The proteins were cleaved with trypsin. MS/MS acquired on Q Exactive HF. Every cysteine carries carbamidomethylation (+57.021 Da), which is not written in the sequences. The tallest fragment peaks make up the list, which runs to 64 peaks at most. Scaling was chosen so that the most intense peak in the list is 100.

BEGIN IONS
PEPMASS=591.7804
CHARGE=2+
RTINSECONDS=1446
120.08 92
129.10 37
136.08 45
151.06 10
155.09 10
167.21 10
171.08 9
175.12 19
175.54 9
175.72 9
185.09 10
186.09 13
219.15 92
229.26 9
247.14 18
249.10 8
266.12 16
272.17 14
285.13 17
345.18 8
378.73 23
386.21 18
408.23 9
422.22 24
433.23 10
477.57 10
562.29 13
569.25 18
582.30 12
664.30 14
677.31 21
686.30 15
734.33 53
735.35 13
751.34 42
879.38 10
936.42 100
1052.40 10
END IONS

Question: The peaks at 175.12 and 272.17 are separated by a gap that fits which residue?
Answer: The two peaks differ by 97.05; this matches proline (P), residue mass 97.05.

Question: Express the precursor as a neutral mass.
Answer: The value is 1181.546 Da, the product of (m/z − 1.00728) and 2.

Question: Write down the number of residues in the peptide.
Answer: 10 residues.

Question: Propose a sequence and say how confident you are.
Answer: FVGQSYDNPR (prob. 0.99)

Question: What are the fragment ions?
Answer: 936.42 [y8]; 219.15 [a2]; 120.08 [Imm-F]; 136.08 [Imm-Y]; 751.34 [y6]; 175.12 [y1]; 247.14 [b2]; 386.21 [y3]; 272.17 [y2]; 664.30 [y5]; 186.09 [int(GQ)]

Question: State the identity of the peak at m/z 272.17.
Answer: The signal at m/z 272.17 is annotated y2: the last 2 residues (PR), charge 1+.

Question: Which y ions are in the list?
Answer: y1, y2, y3, y5, y6 and y8.

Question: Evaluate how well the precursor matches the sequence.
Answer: We calculate m/z 591.7805, so the error is -0.2 ppm.

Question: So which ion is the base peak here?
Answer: The peak at m/z 936.42 is the ion y8, which here means the last 8 residues (GQSYDNPR), charge 1+.